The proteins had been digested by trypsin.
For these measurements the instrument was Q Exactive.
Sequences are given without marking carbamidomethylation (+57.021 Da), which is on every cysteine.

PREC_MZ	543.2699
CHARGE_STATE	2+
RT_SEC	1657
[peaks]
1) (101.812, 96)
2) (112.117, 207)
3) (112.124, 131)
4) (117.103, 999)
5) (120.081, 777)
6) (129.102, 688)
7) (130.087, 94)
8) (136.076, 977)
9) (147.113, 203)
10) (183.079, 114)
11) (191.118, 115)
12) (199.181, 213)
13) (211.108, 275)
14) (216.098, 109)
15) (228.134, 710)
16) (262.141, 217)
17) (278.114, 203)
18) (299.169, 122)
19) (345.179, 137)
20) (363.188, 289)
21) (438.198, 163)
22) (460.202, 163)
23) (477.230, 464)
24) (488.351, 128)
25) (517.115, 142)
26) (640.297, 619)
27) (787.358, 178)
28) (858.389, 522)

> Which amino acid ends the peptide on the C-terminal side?
Lysine (K).

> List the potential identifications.
VQAFYNTDK
ID confidence: 99%

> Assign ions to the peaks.
y1 147.113
y2 262.141
y3 363.188
y4 477.230
y5 640.297
y6 787.358
y7 858.389
b2 228.134
b3 299.169
y1-H2O 129.102
y1-NH3 130.087
y3-H2O 345.179
y4-NH3 460.202
b2-NH3 211.108
NT internal 216.098
YN internal 278.114
imm F 120.081
imm Y 136.076

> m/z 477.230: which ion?
The signal at m/z 477.230 corresponds to y4, namely the last 4 residues (NTDK), charge 1+.

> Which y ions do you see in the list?
y1, y2, y3, y4, y5, y6 and y7.

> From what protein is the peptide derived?
TPM domain-containing protein (TPE_0011, S6A7Q8, Treponema pedis), residues 196 to 204.